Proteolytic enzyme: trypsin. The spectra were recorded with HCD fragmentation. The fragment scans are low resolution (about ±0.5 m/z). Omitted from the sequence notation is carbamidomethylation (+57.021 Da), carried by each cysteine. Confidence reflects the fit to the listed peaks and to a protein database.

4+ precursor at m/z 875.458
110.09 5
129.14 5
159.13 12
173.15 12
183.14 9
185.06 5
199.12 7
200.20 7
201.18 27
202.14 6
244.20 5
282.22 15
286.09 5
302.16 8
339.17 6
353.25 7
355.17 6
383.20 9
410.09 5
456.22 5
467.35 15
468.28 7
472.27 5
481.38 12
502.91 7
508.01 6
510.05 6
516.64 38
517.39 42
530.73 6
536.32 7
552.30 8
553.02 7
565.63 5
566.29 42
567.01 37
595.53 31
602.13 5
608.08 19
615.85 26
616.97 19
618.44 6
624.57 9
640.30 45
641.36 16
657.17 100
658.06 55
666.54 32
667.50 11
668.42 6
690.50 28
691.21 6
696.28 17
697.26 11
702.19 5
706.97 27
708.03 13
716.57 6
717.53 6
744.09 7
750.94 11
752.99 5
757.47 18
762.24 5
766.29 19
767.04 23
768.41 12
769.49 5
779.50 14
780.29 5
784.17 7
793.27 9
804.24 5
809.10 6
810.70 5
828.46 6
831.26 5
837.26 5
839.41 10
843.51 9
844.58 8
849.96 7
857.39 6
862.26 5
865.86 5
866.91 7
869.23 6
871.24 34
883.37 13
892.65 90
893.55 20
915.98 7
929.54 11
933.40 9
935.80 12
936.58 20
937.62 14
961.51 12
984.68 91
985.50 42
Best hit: VDALHCPPAAVVTVTPSPEGVFSSLQAKPSPSPR
Confidence in the match: 0.99
Molecular formula: C155H248N42O48S | Explained intensity: 40% | Bonds covered: 19 of 33 | Order not shown by the fragments: V1-A3, L4-H5, P8-A9, P18-E19, V21-Q26, P29-S30, P31-R34
Labelled peaks:
- y4+, 456.22
- y6+, 640.30
- y7+, 768.41
- y8+, 839.41
- y14++, 750.94
- y15++, 779.50
- y17++, 892.65
- y17+++, 595.53
- y18+++, 624.57
- y19++, 984.68
- y20+++, 690.50
- b3+, 286.09
- b5+, 536.32
- b6+, 696.28
- b7+, 793.27
- b9+, 961.51
- b9++, 481.38
- b10++, 516.64
- b11++, 566.29
- b12++, 615.85
- b13++, 666.54
- precursor-H2O++++, 871.24
- immonium H, 110.09
- y6+ isotope, 641.36
- y7+ isotope, 769.49